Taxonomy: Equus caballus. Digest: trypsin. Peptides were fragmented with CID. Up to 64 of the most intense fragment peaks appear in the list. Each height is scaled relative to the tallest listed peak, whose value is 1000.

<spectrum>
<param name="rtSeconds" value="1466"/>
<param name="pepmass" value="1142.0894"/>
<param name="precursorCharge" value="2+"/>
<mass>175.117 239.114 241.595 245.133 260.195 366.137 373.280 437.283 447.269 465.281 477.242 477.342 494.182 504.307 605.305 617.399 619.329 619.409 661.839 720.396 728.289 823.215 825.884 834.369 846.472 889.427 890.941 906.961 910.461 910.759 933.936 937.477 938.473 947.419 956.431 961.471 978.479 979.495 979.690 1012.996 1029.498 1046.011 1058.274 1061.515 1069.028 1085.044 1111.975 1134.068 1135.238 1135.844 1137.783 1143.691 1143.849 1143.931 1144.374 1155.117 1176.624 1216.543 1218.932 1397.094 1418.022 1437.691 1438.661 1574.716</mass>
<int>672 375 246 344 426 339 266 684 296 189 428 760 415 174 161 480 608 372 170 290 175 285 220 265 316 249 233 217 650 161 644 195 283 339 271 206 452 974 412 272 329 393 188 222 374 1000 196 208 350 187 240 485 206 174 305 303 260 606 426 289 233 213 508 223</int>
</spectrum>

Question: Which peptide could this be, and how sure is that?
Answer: IITHPNFNGNTLDNDIMLIK
How sure: 0.99

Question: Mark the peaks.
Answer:
m/z 260.195: y(2)
m/z 373.280: y(3)
m/z 437.283: a(4)
m/z 447.269: b(4)-H2O
m/z 465.281: b(4)
m/z 605.305: b(11)²⁺
m/z 617.399: y(5)
m/z 661.839: b(12)²⁺
m/z 846.472: y(7)
m/z 937.477: b(8)
m/z 947.419: b(17)-NH3²⁺
m/z 978.479: y(17)²⁺
m/z 1069.028: b(19)²⁺
m/z 1437.691: b(13)